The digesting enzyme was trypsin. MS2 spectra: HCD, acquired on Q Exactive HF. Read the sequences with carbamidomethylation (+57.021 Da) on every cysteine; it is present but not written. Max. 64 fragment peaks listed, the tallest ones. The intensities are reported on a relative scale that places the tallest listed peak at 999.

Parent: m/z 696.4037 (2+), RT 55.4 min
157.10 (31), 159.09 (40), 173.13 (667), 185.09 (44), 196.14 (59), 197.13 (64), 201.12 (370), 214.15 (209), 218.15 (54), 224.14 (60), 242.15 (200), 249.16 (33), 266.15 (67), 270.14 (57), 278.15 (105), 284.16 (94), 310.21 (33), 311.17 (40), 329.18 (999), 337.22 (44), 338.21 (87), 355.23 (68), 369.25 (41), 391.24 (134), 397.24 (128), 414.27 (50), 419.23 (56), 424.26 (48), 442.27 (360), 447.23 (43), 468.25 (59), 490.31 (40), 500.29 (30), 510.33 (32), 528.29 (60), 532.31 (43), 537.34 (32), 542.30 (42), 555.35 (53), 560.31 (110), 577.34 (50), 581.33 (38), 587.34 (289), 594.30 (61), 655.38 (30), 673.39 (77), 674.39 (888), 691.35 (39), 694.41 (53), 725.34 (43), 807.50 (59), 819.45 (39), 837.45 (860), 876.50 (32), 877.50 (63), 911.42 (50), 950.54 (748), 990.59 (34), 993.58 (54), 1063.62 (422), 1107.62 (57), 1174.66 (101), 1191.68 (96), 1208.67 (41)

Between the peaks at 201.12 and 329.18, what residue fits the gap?
Delta = 128.06; match: glutamine (Q) (residue mass 128.06).

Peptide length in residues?
Residue count: 12.

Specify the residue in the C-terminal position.
The residue is lysine (K).

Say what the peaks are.
y2 (278.15) | y3 (391.24) | y4 (490.31) | y5 (577.34) | y6 (674.39) | y7 (837.45) | y7^2 (419.23) | y8 (950.54) | y9 (1063.62) | y9^2 (532.31) | y10 (1191.68) | b2 (201.12) | b3 (329.18) | b4 (442.27) | b5 (555.35) | y5-NH3 (560.31) | y7-H2O (819.45) | y10-NH3 (1174.66) | y10-H2O^2 (587.34) | b3-H2O (311.17) | b4-H2O (424.26) | b5-H2O (537.34) | a2 (173.13) | a4 (414.27) | int. IQ-CO (214.15) | int. IQ (242.15) | int. PSV-H2O (266.15) | int. PSV (284.16) | int. IQI (355.23) | int. PSVI (397.24) | int. YPSV (447.23) | int. PSVIM (528.29)

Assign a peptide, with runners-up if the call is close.
SIQIIYPSVIMK - 99%
Further peaks fit a co-eluting peptide: SPTNWLLISYAK (2+), giving b2 (185.09) | y2 (218.15) | y4 (468.25) | y5 (581.33) | y6 (694.41) | y7 (807.50) | y8 (993.58) | y9 (1107.62) | y10 (1208.67)